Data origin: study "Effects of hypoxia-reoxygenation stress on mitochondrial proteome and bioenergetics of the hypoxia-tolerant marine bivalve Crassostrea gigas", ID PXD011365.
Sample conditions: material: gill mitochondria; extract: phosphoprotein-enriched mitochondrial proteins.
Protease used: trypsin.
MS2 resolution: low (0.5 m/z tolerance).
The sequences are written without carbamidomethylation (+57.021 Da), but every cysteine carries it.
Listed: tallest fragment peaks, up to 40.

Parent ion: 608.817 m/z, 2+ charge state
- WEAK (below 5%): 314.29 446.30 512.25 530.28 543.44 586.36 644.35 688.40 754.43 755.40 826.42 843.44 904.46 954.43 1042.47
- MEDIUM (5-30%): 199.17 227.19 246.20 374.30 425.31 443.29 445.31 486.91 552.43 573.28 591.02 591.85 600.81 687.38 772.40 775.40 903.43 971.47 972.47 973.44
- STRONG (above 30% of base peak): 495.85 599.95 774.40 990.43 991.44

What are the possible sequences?
ILSESNQAQAR, probability 0.99

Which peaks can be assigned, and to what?
y2 at 246.20, y3 at 374.30, y4 at 445.31, y5 at 573.28, y6 at 687.38, y7 at 774.40, y8 at 903.43, y9 at 990.43, y9++ at 495.85, y10++ at 552.43, b2 at 227.19, b3 at 314.29, b4 at 443.29, b5 at 530.28, b6 at 644.35, b7 at 772.40, b8 at 843.44, b9 at 971.47, b10 at 1042.47, y9-H2O++ at 486.91, b4-H2O at 425.31, b5-H2O at 512.25, b7-H2O at 754.43, b7-NH3 at 755.40, b8-NH3 at 826.42, b9-NH3 at 954.43, a2 at 199.17, prec-H2O++ at 599.95, y4 M+1 at 446.30, y6 M+1 at 688.40, y7 M+1 at 775.40, y8 M+1 at 904.46, y9 M+1 at 991.44

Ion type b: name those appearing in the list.
b2, b3, b4, b5, b6, b7, b8, b9 and b10.

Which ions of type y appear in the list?
y2, y3, y4, y5, y6, y7, y8, y9 and y10.

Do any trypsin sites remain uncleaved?
No site was missed.